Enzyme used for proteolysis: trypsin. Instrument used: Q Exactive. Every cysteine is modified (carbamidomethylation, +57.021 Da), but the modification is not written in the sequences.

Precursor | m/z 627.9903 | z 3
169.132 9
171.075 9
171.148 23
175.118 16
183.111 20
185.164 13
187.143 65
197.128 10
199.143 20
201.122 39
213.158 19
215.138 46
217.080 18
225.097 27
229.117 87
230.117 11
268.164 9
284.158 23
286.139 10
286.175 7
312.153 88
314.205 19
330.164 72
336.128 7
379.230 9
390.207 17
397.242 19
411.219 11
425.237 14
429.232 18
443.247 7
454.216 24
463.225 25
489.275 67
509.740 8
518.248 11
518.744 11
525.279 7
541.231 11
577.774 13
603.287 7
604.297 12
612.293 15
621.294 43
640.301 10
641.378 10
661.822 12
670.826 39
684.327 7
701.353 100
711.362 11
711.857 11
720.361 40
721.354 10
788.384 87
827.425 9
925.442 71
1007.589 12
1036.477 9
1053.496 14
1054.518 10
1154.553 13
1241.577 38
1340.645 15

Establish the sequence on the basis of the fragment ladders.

The precursor is at m/z 627.9903, its charge is 3+, and its neutral mass is 1880.949 Da.

y series, read from the C-terminus, starting from water plus a proton (19.018):
y1 175.118: +156.100 = R
y3 390.207: +215.089 = tentatively N + T, or Q + S, order unknown
y4 489.275: +99.068 = V
y5 604.297: +115.022 = D
y6 701.353: +97.056 = P
y7 788.384: +87.031 = S
y8 925.442: +137.058 = H
y9 1053.496: +128.054 = Q
y10 1154.553: +101.057 = T
y11 1241.577: +87.024 = S
y12 1340.645: +99.068 = V
Gap between the last y ion and the whole peptide (MH+): 541.31 = a gap of unknown composition

The b ions, taken from the N-terminus, build up from a proton (1.007):
b2 229.117: +228.110 = tentatively D + L/I, or E + V, or M + P, order unknown
b3 330.164: +101.047 = T
b4 443.247: +113.083 = L/I
b6 641.378: +198.131 = possibly V + V

From b 443.247, y 1340.645 and the neutral mass: 99.07 = V

These singly charged ions give only part of the sequence: <228.110>TLVVSTQHSPDV<215.089>R. Each L may be isoleucine.

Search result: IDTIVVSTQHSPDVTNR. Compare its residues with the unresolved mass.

228.110: ID, 228.111 by calculation
215.089: TN, 215.091 by calculation
Peptide mass: 1880.959 Da (calculated).

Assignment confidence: 99%
Assigned peaks: 175.118 -> y1, 390.207 -> y3, 489.275 -> y4, 604.297 -> y5, 701.353 -> y6, 788.384 -> y7, 925.442 -> y8, 463.225 -> y8^2, 1053.496 -> y9, 1154.553 -> y10, 577.774 -> y10^2, 1241.577 -> y11, 621.294 -> y11^2, 1340.645 -> y12, 670.826 -> y12^2, 720.361 -> y13^2, 827.425 -> y15^2, 229.117 -> b2, 330.164 -> b3, 443.247 -> b4, 641.378 -> b6, 684.327 -> y6-17, 454.216 -> y8-18^2, 1036.477 -> y9-17, 518.248 -> y9-18^2, 518.744 -> y9-17^2, 612.293 -> y11-18^2, 661.822 -> y12-18^2, 711.362 -> y13-18^2, 312.153 -> b3-18, 425.237 -> b4-18, 201.122 -> a2, 171.148 -> int. VV-28, 185.164 -> int. IV-28, 187.143 -> int. TI-28, 197.128 -> int. TI-18, 199.143 -> int. VV, 213.158 -> int. IV, 215.138 -> int. TI, 217.080 -> int. DT, 225.097 -> int. HS, 268.164 -> int. VVS-18, 286.175 -> int. VVS, 314.205 -> int. TIV, 429.232 -> int. DTIV, 711.857 -> y13-18^2 isotope